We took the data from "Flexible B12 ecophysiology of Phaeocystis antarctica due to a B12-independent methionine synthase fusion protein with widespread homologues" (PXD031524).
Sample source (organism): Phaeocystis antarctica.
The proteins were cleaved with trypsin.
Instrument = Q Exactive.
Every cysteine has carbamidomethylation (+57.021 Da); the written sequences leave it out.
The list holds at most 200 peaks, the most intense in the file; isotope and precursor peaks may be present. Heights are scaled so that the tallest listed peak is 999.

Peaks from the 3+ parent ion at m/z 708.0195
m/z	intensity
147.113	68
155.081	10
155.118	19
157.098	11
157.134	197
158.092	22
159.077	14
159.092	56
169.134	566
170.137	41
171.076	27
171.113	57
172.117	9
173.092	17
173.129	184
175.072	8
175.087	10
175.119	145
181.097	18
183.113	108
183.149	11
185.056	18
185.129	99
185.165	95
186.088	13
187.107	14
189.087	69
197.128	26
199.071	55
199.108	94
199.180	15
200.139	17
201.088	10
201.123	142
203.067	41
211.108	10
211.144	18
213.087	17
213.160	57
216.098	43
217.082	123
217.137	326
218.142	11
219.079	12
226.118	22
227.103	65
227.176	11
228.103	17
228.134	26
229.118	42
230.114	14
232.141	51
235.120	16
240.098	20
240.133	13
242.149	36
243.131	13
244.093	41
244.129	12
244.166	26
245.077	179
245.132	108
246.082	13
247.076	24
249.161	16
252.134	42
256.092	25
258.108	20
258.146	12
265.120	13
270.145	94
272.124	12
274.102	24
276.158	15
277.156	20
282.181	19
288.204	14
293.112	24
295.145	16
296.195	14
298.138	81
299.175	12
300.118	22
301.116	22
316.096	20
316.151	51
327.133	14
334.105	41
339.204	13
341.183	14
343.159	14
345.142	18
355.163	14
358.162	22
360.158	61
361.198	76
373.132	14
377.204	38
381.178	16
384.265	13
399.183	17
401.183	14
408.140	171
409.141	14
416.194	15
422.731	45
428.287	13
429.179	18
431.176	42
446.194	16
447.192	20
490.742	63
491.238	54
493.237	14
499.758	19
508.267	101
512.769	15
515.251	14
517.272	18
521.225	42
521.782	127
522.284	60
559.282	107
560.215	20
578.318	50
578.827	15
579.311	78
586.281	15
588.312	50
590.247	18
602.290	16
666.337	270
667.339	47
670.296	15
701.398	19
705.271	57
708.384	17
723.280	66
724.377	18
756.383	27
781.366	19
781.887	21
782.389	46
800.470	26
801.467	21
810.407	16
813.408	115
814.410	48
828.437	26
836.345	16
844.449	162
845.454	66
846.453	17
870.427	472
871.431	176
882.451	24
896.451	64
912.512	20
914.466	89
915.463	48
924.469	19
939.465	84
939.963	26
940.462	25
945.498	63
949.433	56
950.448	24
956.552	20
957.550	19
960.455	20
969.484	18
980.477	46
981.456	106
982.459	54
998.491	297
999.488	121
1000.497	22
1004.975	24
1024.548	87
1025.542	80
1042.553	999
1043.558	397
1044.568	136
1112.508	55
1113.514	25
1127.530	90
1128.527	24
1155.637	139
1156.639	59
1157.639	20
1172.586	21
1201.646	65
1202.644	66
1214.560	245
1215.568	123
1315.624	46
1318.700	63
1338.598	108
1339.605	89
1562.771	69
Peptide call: LMDSIDEYIPTPVRDTEK
Probability correct: 99%
Next best: none in contention
Modified residues: none | Formula: C92H148N22O33S | Theoretical neutral mass: 2121.0300 Da | Mass error: +3.1 ppm | Cleavages seen: 14 of 17 | From protein: Elongation factor Tu (tufA, G9FI86) | Neutral mass: 2121.037 Da
Annotation: y(9) 1042.55, y(9) isotope 1043.56, a(2) 217.14, int DEY 408.14, y(7) 844.45, y(10) 1155.64, y(9) 2nd isotope 1044.57, y(9)(2+) 521.78, b(2) 245.13, y(9)-H2O 1024.55, y(16)(2+) 939.47, y(9)-H2O isotope 1025.54, y(13) 1562.77, y(1) 147.11, y(7) isotope 845.45, y(8) 945.50, y(11) 1318.70, b(3) 360.16, y(9)(2+) isotope 522.28, y(10) isotope 1156.64, y(5)-NH3(2+) 316.15, y(10)(2+) 578.32, y(7)(2+) 422.73, int IDEY 521.23, int DSID 431.18, int MDS 334.11, y(3) 377.20, y(16)(2+) isotope 939.96, y(16)(2+) 2nd isotope 940.46, y(17)(2+) 1004.98, int IDE 358.16, y(13)(2+) 781.89, b(4) 447.19, y(10) 2nd isotope 1157.64, int MDS-H2O 316.10, y(12)(2+) 724.38, b(4)-H2O 429.18, y(7) 2nd isotope 846.45, y(9)-H2O(2+) 512.77, y(2) 276.16, int DEY isotope 409.14, y(2)-H2O 258.15, a(2) isotope 218.14